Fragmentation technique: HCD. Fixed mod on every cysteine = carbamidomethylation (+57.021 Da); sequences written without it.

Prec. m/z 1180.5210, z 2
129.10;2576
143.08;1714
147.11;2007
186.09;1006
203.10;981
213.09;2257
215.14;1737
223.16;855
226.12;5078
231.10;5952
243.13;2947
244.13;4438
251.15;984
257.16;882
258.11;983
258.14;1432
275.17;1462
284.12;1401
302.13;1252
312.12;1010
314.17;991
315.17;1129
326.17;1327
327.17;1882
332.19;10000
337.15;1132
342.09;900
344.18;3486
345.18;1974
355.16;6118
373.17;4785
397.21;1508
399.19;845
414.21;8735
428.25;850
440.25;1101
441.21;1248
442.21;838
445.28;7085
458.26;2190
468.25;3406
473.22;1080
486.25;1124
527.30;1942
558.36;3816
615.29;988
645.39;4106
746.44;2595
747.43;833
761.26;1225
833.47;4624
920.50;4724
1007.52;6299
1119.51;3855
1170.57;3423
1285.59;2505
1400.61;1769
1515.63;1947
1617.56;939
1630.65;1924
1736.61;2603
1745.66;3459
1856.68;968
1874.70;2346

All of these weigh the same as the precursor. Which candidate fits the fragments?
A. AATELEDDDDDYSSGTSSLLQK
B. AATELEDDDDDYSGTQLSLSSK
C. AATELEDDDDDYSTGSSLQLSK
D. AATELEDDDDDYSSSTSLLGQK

AATELEDDDDDYSSSTSLLGQK, labeled D. b and y ions with a match: 9 for A, 7 for B, 7 for C and 14 for D.

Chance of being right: 99%
Assignments:
m/z 332.19: y3
m/z 445.28: y4
m/z 355.16: b4-H2O
m/z 231.10: internal TE
m/z 226.12: b3-H2O
m/z 373.17: b4
m/z 920.50: y9
m/z 833.47: y8
m/z 244.13: b3
m/z 645.39: y6
m/z 558.36: y5
m/z 344.18: internal TEL
m/z 468.25: b5-H2O
m/z 243.13: internal EL
m/z 746.44: y7
m/z 129.10: y1-H2O
m/z 213.09: internal TE-H2O
m/z 458.26: a5
m/z 147.11: y1
m/z 345.18: a4
m/z 215.14: internal EL-CO
m/z 143.08: b2
m/z 275.17: y2
m/z 258.14: y2-NH3
m/z 284.12: internal ATE-H2O
m/z 326.17: internal TEL-H2O
m/z 302.13: internal ATE
m/z 315.17: y3-NH3
m/z 486.25: b5
m/z 473.22: internal TELE
m/z 186.09: internal GQ
m/z 615.29: b6
m/z 203.10: internal TE-CO
m/z 257.16: y2-H2O
m/z 428.25: y4-NH3